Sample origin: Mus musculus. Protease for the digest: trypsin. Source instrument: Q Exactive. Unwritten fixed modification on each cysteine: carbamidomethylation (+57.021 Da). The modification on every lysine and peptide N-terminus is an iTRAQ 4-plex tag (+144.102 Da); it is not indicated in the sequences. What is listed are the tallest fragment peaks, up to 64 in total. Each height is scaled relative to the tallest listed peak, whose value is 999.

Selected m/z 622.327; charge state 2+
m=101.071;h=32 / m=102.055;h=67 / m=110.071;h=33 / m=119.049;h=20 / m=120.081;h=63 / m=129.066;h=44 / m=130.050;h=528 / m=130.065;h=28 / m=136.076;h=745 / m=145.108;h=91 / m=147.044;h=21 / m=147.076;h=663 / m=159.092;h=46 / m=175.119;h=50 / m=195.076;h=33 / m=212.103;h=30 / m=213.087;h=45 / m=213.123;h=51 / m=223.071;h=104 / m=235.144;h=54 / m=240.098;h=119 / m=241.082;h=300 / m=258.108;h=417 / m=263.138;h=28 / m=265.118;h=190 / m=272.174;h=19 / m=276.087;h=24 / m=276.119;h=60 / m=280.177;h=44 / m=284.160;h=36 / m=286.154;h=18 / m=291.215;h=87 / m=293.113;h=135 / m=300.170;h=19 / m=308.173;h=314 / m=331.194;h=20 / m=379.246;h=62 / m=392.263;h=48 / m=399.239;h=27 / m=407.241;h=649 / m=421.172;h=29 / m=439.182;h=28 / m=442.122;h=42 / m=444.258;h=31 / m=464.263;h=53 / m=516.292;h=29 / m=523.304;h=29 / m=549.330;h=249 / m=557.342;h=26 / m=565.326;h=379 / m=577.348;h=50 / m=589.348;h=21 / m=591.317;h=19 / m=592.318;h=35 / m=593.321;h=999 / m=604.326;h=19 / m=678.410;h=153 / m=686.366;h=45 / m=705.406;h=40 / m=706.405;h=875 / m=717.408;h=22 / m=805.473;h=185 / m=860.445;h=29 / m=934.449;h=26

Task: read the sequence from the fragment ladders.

Since the precursor at m/z 622.327 has charge 2+, its neutral mass is 1242.639 Da.

y ladder, starting at 19.018 for water plus a proton, read from the C-terminus:
y1 147.076: +128.058 = Q
y2 276.119: +129.043 = E
y3 439.182: +163.063 = Y
From: last y ion; to: whole peptide (MH+); difference: 804.46 = an open gap

b ions in order from the N-terminus, measured from a proton (1.007):
b1 308.173: +307.166 = Y with the terminal +144.10
b2 407.241: +99.068 = V
b3 593.321: +186.080 = W
b4 706.405: +113.084 = L/I
b5 805.473: +99.068 = V
Last b ion to MH+ minus water: 420.16 = an open gap

Answer: the peptide is YVWLVYEQ, with calculated mass 1242.641 Da. The ladders do not distinguish L from I.

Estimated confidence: very high, 99%
Marked peaks:
ion	m/z
y1+ +Q	147.076
y2+ +E	276.119
y3+ +Y	439.182
b1+ +Y	308.173
b2+ +V	407.241
b3+ +W	593.321
b4+ +L	706.405
b5+ +V	805.473
y1-H2O+	129.066
y1-NH3+	130.050
y2-H2O+	258.108
y3-H2O+	421.172
a1+	280.177
a2+	379.246
a3+	565.326
a4+	678.410
int(VY-CO)	235.144
int(VY)	263.138
int(YE-CO)	265.118
int(WL-CO)	272.174
int(VW)	286.154
int(YE)	293.113
int(WL)	300.170
int(VWL)	399.239
imm Q	101.071
imm E	102.055
imm Y	136.076
imm W	159.092
intact tag	145.108